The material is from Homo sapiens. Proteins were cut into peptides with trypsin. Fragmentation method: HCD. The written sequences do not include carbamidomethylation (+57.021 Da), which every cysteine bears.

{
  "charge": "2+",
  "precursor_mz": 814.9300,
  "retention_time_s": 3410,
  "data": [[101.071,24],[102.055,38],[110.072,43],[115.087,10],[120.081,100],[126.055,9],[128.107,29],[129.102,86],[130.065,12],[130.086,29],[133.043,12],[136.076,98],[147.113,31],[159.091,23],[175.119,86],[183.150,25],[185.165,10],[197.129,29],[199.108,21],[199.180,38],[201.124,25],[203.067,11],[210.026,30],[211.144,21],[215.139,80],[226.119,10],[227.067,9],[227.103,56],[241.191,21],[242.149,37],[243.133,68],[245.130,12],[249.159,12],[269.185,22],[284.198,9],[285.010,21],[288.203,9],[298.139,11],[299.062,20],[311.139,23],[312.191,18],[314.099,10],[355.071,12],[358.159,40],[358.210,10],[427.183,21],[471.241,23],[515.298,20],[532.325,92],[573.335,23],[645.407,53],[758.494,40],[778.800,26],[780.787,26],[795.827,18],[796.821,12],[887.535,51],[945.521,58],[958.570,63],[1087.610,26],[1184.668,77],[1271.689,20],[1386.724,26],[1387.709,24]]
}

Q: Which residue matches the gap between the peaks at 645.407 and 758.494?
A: Delta = 113.087; match: leucine or isoleucine (L/I) (residue mass 113.084).

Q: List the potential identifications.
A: IEDSPEAQ[Deamidated]ILPFLR (99%)

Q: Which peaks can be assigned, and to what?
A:
y1	175.119
y2	288.203
y4	532.325
y5	645.407
y6	758.494
y7	887.535
y8	958.570
y9	1087.610
y10	1184.668
y11	1271.689
y12	1386.724
b2	243.133
b3	358.159
y4-NH3	515.298
b4-H2O	427.183
a2	215.139
internal LP-CO	183.150
internal PE-CO	199.108
internal DS	203.067
internal LP	211.144
internal PE	227.103
internal PF	245.130
internal PEA	298.139
internal LPF	358.210
imm E	102.055
imm F	120.081